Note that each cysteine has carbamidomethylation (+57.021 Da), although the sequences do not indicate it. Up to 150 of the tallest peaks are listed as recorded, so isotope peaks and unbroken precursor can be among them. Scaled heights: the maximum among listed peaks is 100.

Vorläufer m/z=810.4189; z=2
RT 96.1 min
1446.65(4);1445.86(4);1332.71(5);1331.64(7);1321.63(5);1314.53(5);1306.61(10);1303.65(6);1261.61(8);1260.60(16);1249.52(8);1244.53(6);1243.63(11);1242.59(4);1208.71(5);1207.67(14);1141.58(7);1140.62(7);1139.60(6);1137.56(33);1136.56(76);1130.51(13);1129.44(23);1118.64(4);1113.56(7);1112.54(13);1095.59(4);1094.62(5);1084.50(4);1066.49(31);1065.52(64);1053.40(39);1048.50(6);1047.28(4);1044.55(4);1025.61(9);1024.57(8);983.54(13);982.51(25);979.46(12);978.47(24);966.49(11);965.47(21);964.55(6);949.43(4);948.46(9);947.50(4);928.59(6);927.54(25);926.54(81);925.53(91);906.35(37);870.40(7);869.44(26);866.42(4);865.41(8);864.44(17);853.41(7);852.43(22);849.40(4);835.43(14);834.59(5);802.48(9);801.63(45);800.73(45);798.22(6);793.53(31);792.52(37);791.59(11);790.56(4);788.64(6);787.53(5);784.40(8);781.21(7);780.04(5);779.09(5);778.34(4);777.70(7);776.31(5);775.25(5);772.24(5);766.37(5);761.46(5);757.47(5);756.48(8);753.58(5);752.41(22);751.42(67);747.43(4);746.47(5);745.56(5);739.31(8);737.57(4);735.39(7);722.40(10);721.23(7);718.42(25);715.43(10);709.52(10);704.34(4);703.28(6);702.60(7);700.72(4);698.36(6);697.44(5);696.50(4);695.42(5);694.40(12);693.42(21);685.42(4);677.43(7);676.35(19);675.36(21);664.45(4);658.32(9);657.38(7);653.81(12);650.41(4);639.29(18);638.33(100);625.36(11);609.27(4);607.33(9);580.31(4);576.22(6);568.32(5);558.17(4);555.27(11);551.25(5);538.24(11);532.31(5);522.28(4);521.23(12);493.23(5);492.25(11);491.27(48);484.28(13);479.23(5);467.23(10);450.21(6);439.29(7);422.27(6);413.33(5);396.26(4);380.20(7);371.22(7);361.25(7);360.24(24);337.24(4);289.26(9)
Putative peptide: IANNAASNIIFMANR
How sure: secure
Elemental formula: C69H114N22O21S | Theoretical neutral mass: 1618.8250 Da | Backbone bonds with an ion: 12 of 14 | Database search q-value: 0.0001 | Protein: Metabotropic glutamate receptor 3 (CGI_10001665, K1RWX7) | Protein positions: 1277-1291 | Species: Magallana gigas | Precursor neutral mass: 1618.823 Da | Order taken from the database: I1-A2, N14-R15
Matched peaks:
* 289.26 = y(2)+
* 360.24 = y(3)+
* 361.25 = y(3)+ iso1
* 396.26 = b(4)-NH3+
* 413.33 = b(4)+
* 467.23 = b(5)-NH3+
* 484.28 = b(5)+
* 491.27 = y(4)+
* 492.25 = y(4)+ iso1
* 538.24 = b(6)-NH3+
* 555.27 = b(6)+
* 625.36 = b(7)-NH3+
* 638.33 = y(5)+
* 639.29 = y(5)+ iso1
* 718.42 = y(13)++
* 739.31 = b(8)-NH3+
* 751.42 = y(6)+
* 752.41 = y(6)+ iso1
* 756.48 = b(8)+
* 757.47 = b(8)+ iso1
* 801.63 = parent-H2O++
* 852.43 = b(9)-NH3+
* 853.41 = b(9)-NH3+ iso1
* 864.44 = y(7)+
* 865.41 = y(7)+ iso1
* 869.44 = b(9)+
* 870.40 = b(9)+ iso1
* 964.55 = b(10)-H2O+
* 965.47 = b(10)-NH3+
* 966.49 = b(10)-NH3+ iso1
* 978.47 = y(8)+
* 979.46 = y(8)+ iso1
* 982.51 = b(10)+
* 983.54 = b(10)+ iso1
* 1048.50 = y(9)-NH3+
* 1065.52 = y(9)+
* 1066.49 = y(9)+ iso1
* 1112.54 = b(11)-NH3+
* 1113.56 = b(11)-NH3+ iso1
* 1118.64 = y(10)-H2O+
* 1129.44 = b(11)+
* 1130.51 = b(11)+ iso1
* 1136.56 = y(10)+
* 1137.56 = y(10)+ iso1
* 1207.67 = y(11)+
* 1208.71 = y(11)+ iso1
* 1242.59 = b(12)-H2O+
* 1243.63 = b(12)-NH3+
* 1244.53 = b(12)-NH3+ iso1
* 1260.60 = b(12)+
* 1261.61 = b(12)+ iso1
* 1321.63 = y(12)+
* 1331.64 = b(13)+
* 1332.71 = b(13)+ iso1

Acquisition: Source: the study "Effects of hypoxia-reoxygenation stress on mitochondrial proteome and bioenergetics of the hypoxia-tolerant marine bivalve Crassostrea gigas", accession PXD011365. Sample species: Magallana gigas. The sample: material: gill mitochondria; extract: phosphoprotein-enriched mitochondrial proteins. Digestion of the proteins employed trypsin. Fragmented by CID. The fragment scans are low resolution (about ±0.5 m/z).